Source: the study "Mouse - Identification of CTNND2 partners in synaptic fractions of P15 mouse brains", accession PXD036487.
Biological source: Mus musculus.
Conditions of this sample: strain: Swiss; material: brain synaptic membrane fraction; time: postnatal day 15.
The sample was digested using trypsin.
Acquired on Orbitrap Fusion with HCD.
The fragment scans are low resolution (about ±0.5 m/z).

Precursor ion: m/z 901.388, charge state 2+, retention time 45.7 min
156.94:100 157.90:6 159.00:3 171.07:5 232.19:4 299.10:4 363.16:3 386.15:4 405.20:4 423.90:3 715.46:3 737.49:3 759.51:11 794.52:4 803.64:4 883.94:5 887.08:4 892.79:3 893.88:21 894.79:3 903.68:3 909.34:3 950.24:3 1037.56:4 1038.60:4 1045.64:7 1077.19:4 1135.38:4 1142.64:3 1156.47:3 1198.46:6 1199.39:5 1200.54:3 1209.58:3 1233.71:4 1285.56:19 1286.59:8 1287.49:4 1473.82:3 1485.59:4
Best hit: STQSLSGCEDSGSSLMGR
Estimated confidence: high, 90%
Alternatives: none
Elemental formula: C68H116N22O31S2
Theoretical neutral mass: 1800.7618 Da
Neutral mass: 1800.761 Da
Assigned peaks:
156.94	y1-H2O
171.07	b2-H2O
232.19	y2
299.10	b3-H2O
363.16	y3
386.15	b4-H2O
794.52	y8
909.34	y9
1038.60	y10
1135.38	b12-NH3
1198.46	y12
1199.39	y12 13C
1285.56	y13
1286.59	y13 13C
1485.59	y15